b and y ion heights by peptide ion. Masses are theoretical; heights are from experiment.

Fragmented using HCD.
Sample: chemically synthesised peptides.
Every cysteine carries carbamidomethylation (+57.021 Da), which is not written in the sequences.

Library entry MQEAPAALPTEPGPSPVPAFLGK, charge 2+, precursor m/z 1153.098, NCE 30
mz 147.113 abund 2 = y1
mz 204.134 abund 10 = y2
mz 260.106 abund 36 = b2
mz 317.218 abund 8 = y3
mz 389.149 abund 32 = b3
mz 460.186 abund 26 = b4
mz 464.287 abund 7 = y4
mz 557.239 abund 2 = b5
mz 583.832 abund 2 = y12++
mz 628.276 abund 8 = b6
mz 632.377 abund 67 = y6
mz 699.313 abund 22 = b7
mz 747.404 abund 5 = y15++
mz 812.397 abund 37 = b8
mz 828.498 abund 18 = y8
mz 923.509 abund 9 = y19++
mz 1012.583 abund 11 = y10
mz 1069.604 abund 5 = y11
mz 1139.540 abund 3 = b11
mz 1166.657 abund 100 = y12
mz 1295.699 abund 6 = y13
mz 1396.747 abund 2 = y14
mz 1493.800 abund 83 = y15
mz 1606.884 abund 9 = y16
mz 1677.921 abund 2 = y17
mz 1846.011 abund 5 = y19

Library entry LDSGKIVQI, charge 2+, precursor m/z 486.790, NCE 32
mz 132.102 abund 100 = y1
mz 229.118 abund 100 = b2
mz 260.160 abund 16 = y2
mz 501.267 abund 67 = b5
mz 614.351 abund 57 = b6
mz 657.429 abund 20 = y6
mz 713.419 abund 46 = b7
mz 744.461 abund 67 = y7
mz 841.478 abund 43 = b8
mz 859.488 abund 60 = y8

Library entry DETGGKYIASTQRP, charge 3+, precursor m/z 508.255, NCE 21
mz 116.071 abund 4 = y1
mz 245.077 abund 41 = b2
mz 251.143 abund 2 = y4++
mz 272.172 abund 2 = y2
mz 294.659 abund 9 = y5++
mz 330.177 abund 3 = y6++
mz 346.124 abund 9 = b3
mz 376.167 abund 1 = b7++
mz 400.230 abund 8 = y3
mz 432.709 abund 5 = b8++
mz 468.227 abund 10 = b9++
mz 501.278 abund 11 = y4
mz 511.743 abund 3 = b10++
mz 560.809 abund 3 = y10++
mz 588.310 abund 32 = y5
mz 589.320 abund 37 = y11++
mz 639.844 abund 100 = y12++
mz 659.347 abund 23 = y6
mz 704.347 abund 3 = b13++
mz 751.326 abund 13 = b7
mz 864.410 abund 10 = b8
mz 935.447 abund 5 = b9

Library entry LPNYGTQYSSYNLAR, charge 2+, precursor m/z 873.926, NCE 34
mz 175.119 abund 19 = y1
mz 211.144 abund 20 = b2
mz 246.156 abund 10 = y2
mz 325.187 abund 24 = b3
mz 359.240 abund 5 = y3
mz 473.283 abund 11 = y4
mz 488.250 abund 8 = b4
mz 545.272 abund 3 = b5
mz 636.346 abund 10 = y5
mz 646.320 abund 1 = b6
mz 711.836 abund 2 = y12++
mz 723.378 abund 22 = y6
mz 768.857 abund 1 = y13++
mz 774.378 abund 3 = b7
mz 810.410 abund 67 = y7
mz 817.384 abund 35 = y14++
mz 973.474 abund 78 = y8
mz 1101.532 abund 46 = y9
mz 1202.580 abund 37 = y10
mz 1259.601 abund 100 = y11
mz 1422.665 abund 44 = y12
mz 1536.708 abund 32 = y13
mz 1633.760 abund 4 = y14

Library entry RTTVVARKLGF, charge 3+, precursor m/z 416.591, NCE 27
mz 166.086 abund 65 = y1
mz 223.108 abund 41 = y2
mz 346.216 abund 5 = y6++
mz 359.204 abund 51 = b3
mz 392.743 abund 14 = b7++
mz 395.750 abund 16 = y7++
mz 456.791 abund 54 = b8++
mz 458.272 abund 89 = b4
mz 464.287 abund 5 = y4
mz 495.808 abund 8 = y9++
mz 513.333 abund 59 = b9++
mz 541.843 abund 100 = b10++
mz 546.332 abund 8 = y10++
mz 557.341 abund 11 = b5
mz 620.388 abund 8 = y5
mz 691.425 abund 38 = y6
mz 790.493 abund 19 = y7

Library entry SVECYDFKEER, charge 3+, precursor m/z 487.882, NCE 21
mz 175.119 abund 1 = y1
mz 187.108 abund 16 = b2
mz 354.687 abund 5 = y5++
mz 493.733 abund 4 = y7++
mz 573.748 abund 14 = y8++
mz 638.269 abund 100 = y9++
mz 687.803 abund 3 = y10++

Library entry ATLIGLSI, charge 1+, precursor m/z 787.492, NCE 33
mz 173.092 abund 21 = b2
mz 219.134 abund 61 = y2
mz 286.176 abund 89 = b3
mz 332.218 abund 7 = y3
mz 389.239 abund 11 = y4
mz 399.260 abund 29 = b4
mz 456.282 abund 100 = b5
mz 502.324 abund 25 = y5
mz 656.398 abund 11 = b7

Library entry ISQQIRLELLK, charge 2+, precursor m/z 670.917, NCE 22
mz 147.113 abund 89 = y1
mz 201.123 abund 6 = b2
mz 260.197 abund 56 = y2
mz 373.281 abund 44 = y3
mz 457.241 abund 11 = b4
mz 484.780 abund 28 = b8++
mz 502.324 abund 6 = y4
mz 541.322 abund 67 = b9++
mz 570.325 abund 6 = b5
mz 570.859 abund 39 = y9++
mz 597.864 abund 22 = b10++
mz 614.375 abund 56 = y10++
mz 615.408 abund 6 = y5
mz 771.509 abund 11 = y6
mz 839.510 abund 6 = b7
mz 884.593 abund 6 = y7
mz 968.552 abund 56 = b8
mz 1012.651 abund 11 = y8
mz 1081.636 abund 72 = b9
mz 1194.720 abund 100 = b10

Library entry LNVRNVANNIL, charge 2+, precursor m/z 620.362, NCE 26
mz 132.102 abund 2 = y1
mz 228.134 abund 10 = b2
mz 245.186 abund 8 = y2
mz 441.251 abund 17 = b8++
mz 483.304 abund 2 = b4
mz 498.273 abund 100 = b9++
mz 554.815 abund 37 = b10++
mz 597.347 abund 2 = b5
mz 696.415 abund 11 = b6
mz 767.452 abund 25 = b7
mz 881.495 abund 25 = b8
mz 913.521 abund 2 = y8
mz 995.538 abund 89 = b9
mz 1012.590 abund 2 = y9
mz 1108.622 abund 4 = b10

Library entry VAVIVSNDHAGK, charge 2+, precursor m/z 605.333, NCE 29
mz 147.113 abund 7 = y1
mz 171.113 abund 50 = b2
mz 204.134 abund 7 = y2
mz 270.181 abund 63 = b3
mz 275.171 abund 6 = y3
mz 321.154 abund 2 = y6++
mz 364.670 abund 1 = y7++
mz 383.265 abund 23 = b4
mz 412.230 abund 11 = y4
mz 414.204 abund 9 = y8++
mz 470.746 abund 20 = y9++
mz 482.334 abund 5 = b5
mz 520.280 abund 28 = y10++
mz 527.257 abund 5 = y5
mz 555.799 abund 9 = y11++
mz 641.300 abund 9 = y6
mz 728.332 abund 69 = y7
mz 827.401 abund 100 = y8
mz 940.485 abund 66 = y9
mz 1006.532 abund 2 = b10
mz 1039.553 abund 19 = y10
mz 1063.553 abund 2 = b11
mz 1110.590 abund 4 = y11

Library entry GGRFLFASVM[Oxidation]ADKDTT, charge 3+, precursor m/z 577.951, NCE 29
mz 120.066 abund 77 = y1
mz 221.113 abund 14 = y2
mz 266.156 abund 2 = b5++
mz 271.151 abund 7 = b3
mz 336.140 abund 2 = y3
mz 339.690 abund 7 = b6++
mz 375.208 abund 10 = b7++
mz 399.171 abund 31 = y7++
mz 418.220 abund 6 = b4
mz 418.724 abund 24 = b8++
mz 448.705 abund 22 = y8++
mz 464.235 abund 20 = y4
mz 468.259 abund 8 = b9++
mz 492.221 abund 2 = y9++
mz 531.304 abund 30 = b5
mz 541.776 abund 6 = b10++
mz 579.262 abund 35 = y5
mz 650.299 abund 74 = y6
mz 678.372 abund 39 = b6
mz 698.856 abund 2 = b13++
mz 749.409 abund 63 = b7
mz 756.369 abund 43 = b14++
mz 797.335 abund 100 = y7
mz 806.893 abund 19 = b15++
mz 836.441 abund 86 = b8
mz 896.403 abund 9 = y8
mz 935.510 abund 36 = b9
mz 983.435 abund 7 = y9
mz 1054.472 abund 2 = y10
mz 1082.545 abund 5 = b10
mz 1153.582 abund 3 = b11
mz 1268.609 abund 3 = b12

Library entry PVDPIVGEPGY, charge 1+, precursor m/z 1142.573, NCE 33
mz 182.081 abund 1 = y1
mz 197.128 abund 6 = b2
mz 239.103 abund 6 = y2
mz 312.155 abund 100 = b3
mz 336.155 abund 48 = y3
mz 409.208 abund 33 = b4
mz 465.198 abund 2 = y4
mz 522.292 abund 60 = b5
mz 621.361 abund 37 = b6
mz 678.382 abund 19 = b7
mz 807.425 abund 49 = b8
mz 831.425 abund 13 = y8
mz 904.477 abund 2 = b9

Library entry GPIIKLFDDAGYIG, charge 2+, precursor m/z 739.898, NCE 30
mz 155.081 abund 12 = b2
mz 189.123 abund 64 = y2
mz 268.166 abund 20 = b3
mz 352.187 abund 3 = y3
mz 381.250 abund 16 = b4
mz 500.279 abund 4 = b9++
mz 509.345 abund 5 = b5
mz 564.308 abund 12 = b11++
mz 622.429 abund 12 = b6
mz 769.497 abund 8 = b7
mz 884.524 abund 4 = b8
mz 999.551 abund 6 = b9
mz 1070.588 abund 12 = b10
mz 1098.547 abund 5 = y10
mz 1127.609 abund 100 = b11
mz 1211.631 abund 4 = y11
mz 1290.673 abund 85 = b12